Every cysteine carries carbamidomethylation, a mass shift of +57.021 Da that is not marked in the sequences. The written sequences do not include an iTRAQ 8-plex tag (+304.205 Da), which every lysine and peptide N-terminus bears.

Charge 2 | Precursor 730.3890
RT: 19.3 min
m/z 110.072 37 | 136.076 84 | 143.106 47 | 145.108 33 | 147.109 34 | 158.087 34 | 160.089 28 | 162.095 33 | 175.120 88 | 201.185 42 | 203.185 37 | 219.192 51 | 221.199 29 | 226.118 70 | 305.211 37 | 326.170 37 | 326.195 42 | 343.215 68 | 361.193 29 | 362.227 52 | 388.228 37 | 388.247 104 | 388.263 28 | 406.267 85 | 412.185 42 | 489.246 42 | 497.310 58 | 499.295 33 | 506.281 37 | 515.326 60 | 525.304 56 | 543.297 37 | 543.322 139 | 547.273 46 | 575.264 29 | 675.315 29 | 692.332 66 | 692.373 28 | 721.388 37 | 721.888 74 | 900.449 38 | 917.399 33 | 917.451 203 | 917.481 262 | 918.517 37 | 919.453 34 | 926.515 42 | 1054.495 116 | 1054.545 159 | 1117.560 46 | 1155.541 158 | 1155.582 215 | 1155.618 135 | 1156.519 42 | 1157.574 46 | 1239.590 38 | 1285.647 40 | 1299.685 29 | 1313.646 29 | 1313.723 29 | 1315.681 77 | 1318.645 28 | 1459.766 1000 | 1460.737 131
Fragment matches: 110.072 [Imm-H] | 136.076 [Imm-Y] | 175.120 [y1] | 305.211 [tag ion] | 343.215 [y3] | 406.267 [b1] | 489.246 [y4-NH3] | 506.281 [y4] | 515.326 [a2] | 525.304 [b2-H2O] | 543.322 [b2] | 575.264 [PQWY internal] | 675.315 [y5-NH3] | 721.388 [parent-H2O^2] | 721.888 [parent-NH3^2] | 900.449 [y7-NH3] | 917.451 [y7] | 1117.560 [b6] | 1285.647 [b8]
Sequences that fit:
1. THPQWYPAR (98%)
Modified residues: only the fixed ones
Formula: C61[13C]7H98N19[15N]O16
Calculated mass: 1458.7675 Da
Mass error: -2.8 ppm
Explained intensity: 25%
Source protein: very-long-chain enoyl-CoA reductase (TECR, A0ABI8AS06)
Position in protein: 121-129
Protein's organism: Felis catus
Precursor neutral mass: 1458.763 Da
Order taken from the database: P3-W5, P7-A8

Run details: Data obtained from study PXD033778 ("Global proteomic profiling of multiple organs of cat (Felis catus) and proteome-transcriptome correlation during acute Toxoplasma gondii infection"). Sample species: Felis catus. Sample conditions: time: 7 days post-infection. Proteins were digested with trypsin. Acquisition instrument: TripleTOF 5600.